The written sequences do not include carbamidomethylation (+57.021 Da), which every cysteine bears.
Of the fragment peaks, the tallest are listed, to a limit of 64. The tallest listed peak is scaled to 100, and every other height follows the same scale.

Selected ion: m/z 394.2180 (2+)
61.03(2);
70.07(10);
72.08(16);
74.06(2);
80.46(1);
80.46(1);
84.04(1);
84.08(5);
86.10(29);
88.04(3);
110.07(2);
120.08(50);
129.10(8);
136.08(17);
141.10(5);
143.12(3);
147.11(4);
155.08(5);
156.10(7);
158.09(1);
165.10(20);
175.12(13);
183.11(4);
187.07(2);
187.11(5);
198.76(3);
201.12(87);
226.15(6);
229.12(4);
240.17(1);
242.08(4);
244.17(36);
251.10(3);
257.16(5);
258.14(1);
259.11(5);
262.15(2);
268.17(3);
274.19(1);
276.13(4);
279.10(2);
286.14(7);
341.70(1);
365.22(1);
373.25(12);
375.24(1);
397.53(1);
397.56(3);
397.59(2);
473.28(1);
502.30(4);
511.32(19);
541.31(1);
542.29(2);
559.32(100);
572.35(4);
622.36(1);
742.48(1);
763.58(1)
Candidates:
1) DIGEVVR	98%
Modifications: none
Theoretical neutral mass: 786.4236 Da
Precursor mass error: -2.7 ppm
Explained intensity: 53%
Bond coverage: 5 of 6
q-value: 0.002
Protein: Essential myosin light chain (Q26572)
Organism: Schistosoma mansoni
Neutral mass: 786.421 Da
Fragment annotation: y1 (175.12), y2 (274.19), y3 (373.25), y4 (502.30), y5 (559.32), b2 (229.12), b3 (286.14), y1-NH3 (158.09), y2-NH3 (257.16), y5-H2O (541.31), y5-NH3 (542.29), a1 (88.04), a2 (201.12), a3 (258.14), internal GE (187.07), imm(V) (72.08), imm(E-H2O) (84.04), imm(L/I) (86.10)

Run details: Sample source (organism): Schistosoma mansoni. Recorded for this sample: material: esophageal fragment of adult worm; time: adult, 45 days after mouse infection. Proteolysis: trypsin. For these measurements the instrument was Q Exactive HF.